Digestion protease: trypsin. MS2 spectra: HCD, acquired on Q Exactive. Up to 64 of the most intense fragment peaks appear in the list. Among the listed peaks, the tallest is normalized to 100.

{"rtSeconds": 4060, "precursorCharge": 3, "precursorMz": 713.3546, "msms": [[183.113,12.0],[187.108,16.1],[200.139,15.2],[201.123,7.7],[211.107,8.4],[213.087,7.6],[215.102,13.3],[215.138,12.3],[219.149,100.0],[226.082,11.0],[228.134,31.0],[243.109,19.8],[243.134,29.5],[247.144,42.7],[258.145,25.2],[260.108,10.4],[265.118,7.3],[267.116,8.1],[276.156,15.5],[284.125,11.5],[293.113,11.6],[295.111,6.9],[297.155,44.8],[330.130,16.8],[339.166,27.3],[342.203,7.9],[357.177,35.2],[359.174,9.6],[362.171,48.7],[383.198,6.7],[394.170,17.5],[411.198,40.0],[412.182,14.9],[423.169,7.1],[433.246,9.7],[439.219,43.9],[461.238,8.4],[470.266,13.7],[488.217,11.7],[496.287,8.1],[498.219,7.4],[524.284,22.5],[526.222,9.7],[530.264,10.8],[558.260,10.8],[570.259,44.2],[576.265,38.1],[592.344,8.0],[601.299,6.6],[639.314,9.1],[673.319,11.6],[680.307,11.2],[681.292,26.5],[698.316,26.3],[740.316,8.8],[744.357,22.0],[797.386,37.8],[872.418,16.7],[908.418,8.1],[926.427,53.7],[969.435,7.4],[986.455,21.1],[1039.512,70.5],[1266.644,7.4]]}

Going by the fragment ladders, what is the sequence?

Converting the precursor at m/z 713.3546 (3+) to neutral mass gives 2137.042 Da.

y ions: C-terminus first, starting mass water plus a proton (19.018):
y2 276.156: +257.138 = tentatively E + K, or R + T, order unknown
y3 439.219: +163.063 = Y
y4 570.259: +131.040 = M
y5 698.316: +128.057 = Q
y6 797.386: +99.070 = V
y7 926.427: +129.041 = E
y8 1039.512: +113.085 = L/I
y10 1266.644: +227.132 = tentatively A + R, or L/I + N, or Q + V, order unknown
What remains between the final y ion and the whole peptide (MH+)? 871.41 = a gap, left open

Beginning at a proton (1.007), read the b ions from the N-terminus:
b2 247.144: +246.137 = tentatively F + V, order unknown
b3 362.171: +115.027 = D
b4 461.238: +99.067 = V
b5 576.265: +115.027 = D
b6 673.319: +97.054 = P
b7 744.357: +71.038 = A
b8 872.418: +128.061 = Q
b9 986.455: +114.037 = N

The complement of y 1039.512 lies 113.09 from b 986.455: L/I

These singly charged ions give only part of the sequence: <gap 246.137>DVDPAQNLLEVQMY<gap 257.138>. Each L may be isoleucine.

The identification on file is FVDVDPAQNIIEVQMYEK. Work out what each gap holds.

246.137 = FV (calculated 246.137)
257.138 = EK (calculated 257.138)
Whole peptide: calculated 2137.040 Da, measured 2137.042.

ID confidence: secure, 99%
Labelled peaks: 219.149 = a2 | 1039.512 = y8 | 926.427 = y7 | 362.171 = b3 | 297.155 = int(PAQ) | 570.259 = y4 | 439.219 = y3 | 247.144 = b2 | 411.198 = int(PAQN) | 576.265 = b5 | 797.386 = y6 | 357.177 = int(EVQ) | 228.134 = int(NI) | 243.134 = int(IE) | 339.166 = int(EVQ-H2O) | 681.292 = y5-NH3 | 698.316 = y5 | 258.145 = y2-H2O | 524.284 = int(PAQNI) | 744.357 = b7 | 986.455 = b9 | 243.109 = int(QN) | 330.130 = int(DVD) | 872.418 = b8 | 187.108 = int(VD-CO) | 276.156 = y2 | 200.139 = int(NI-CO) | 412.182 = int(DPAQ) | 215.102 = int(VD) | 215.138 = int(IE-CO) | 488.217 = int(EVQM) | 293.113 = int(YE) | 673.319 = b6 | 284.125 = int(DPA) | 680.307 = y5-H2O | 558.260 = b5-H2O | 260.108 = int(QM) | 433.246 = a4 | 359.174 = int(VQM) | 211.107 = y3-H2O++ | 461.238 = b4 | 267.116 = int(MY-CO) | 908.418 = y7-H2O | 342.203 = int(IEV) | 213.087 = int(DP) | 969.435 = b9-NH3 | 1266.644 = y10 | 265.118 = int(YE-CO) | 423.169 = int(QMY) | 295.111 = int(MY)